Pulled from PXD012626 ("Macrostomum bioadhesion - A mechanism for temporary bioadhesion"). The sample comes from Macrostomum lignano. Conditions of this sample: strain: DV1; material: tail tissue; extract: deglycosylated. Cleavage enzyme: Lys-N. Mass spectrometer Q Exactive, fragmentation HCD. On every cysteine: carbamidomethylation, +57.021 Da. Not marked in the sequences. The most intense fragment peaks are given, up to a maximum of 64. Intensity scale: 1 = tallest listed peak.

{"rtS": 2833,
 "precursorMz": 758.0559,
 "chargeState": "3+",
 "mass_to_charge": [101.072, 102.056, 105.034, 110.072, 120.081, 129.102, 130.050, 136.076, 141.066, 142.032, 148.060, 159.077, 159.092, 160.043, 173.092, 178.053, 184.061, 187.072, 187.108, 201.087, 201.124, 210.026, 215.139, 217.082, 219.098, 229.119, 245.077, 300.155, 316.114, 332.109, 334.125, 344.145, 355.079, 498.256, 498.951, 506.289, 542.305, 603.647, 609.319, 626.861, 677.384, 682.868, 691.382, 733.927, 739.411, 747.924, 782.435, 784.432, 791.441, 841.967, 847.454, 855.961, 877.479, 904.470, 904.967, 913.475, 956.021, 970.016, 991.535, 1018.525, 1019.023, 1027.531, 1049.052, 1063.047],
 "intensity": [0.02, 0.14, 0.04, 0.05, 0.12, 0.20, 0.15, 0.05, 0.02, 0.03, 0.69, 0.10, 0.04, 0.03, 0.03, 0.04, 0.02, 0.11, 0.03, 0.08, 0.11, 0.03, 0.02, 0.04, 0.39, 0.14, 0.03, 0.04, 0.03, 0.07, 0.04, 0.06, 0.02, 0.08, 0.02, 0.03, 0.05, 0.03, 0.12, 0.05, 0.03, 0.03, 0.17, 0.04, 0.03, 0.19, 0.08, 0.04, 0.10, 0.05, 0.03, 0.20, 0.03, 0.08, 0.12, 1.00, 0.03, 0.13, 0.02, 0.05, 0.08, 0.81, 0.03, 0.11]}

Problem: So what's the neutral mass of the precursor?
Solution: Evaluating 3 × (m/z − 1.00728) gives 2271.146 Da.

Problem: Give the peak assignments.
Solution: y1 +E = 148.06, y2 +A = 219.10, y3 +D = 334.13, b5 = 542.31, b7 +LE = 784.43, b9^2 +AR = 506.29, b11^2 +IQ = 626.86, b12^2 +E = 691.38, b13^2 +L = 747.92, b14^2 +S = 791.44, b15^2 +E = 855.96, b16^2 +D = 913.48, b17^2 +L = 970.02, b18^2 +D = 1027.53, b19^2 +A = 1063.05, y1-18 = 130.05, y2-18 = 201.09, y3-18 = 316.11, b12-17^2 = 682.87, b13-17^2 = 739.41, b14-18^2 = 782.44, b15-17^2 = 847.45, b16-18^2 = 904.47, b16-17^2 = 904.97, b18-18^2 = 1018.53, b18-17^2 = 1019.02, internal-DA-28 = 159.08, internal-DA = 187.07, internal-LS = 201.12, internal-SE = 217.08, internal-DL = 229.12, internal-ED = 245.08, internal-LDA = 300.16, internal-SED = 332.11, internal-DLD = 344.15, Imm-Q = 101.07, Imm-E = 102.06

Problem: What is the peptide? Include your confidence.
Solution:
1. KAARDLEARIQELSEDLDAE	near certain, 99%

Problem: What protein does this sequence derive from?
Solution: Paramyosin (A0A1I8G101), residues 1140 to 1159; the same sequence is also encoded elsewhere (other genes: 2).

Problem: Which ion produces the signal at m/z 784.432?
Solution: The m/z 784.432 peak is b7, meaning the first 7 residues (KAARDLE), charge 1+.

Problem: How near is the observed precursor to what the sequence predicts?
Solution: Using the theoretical m/z of 758.0520, one obtains an error of +5.1 ppm.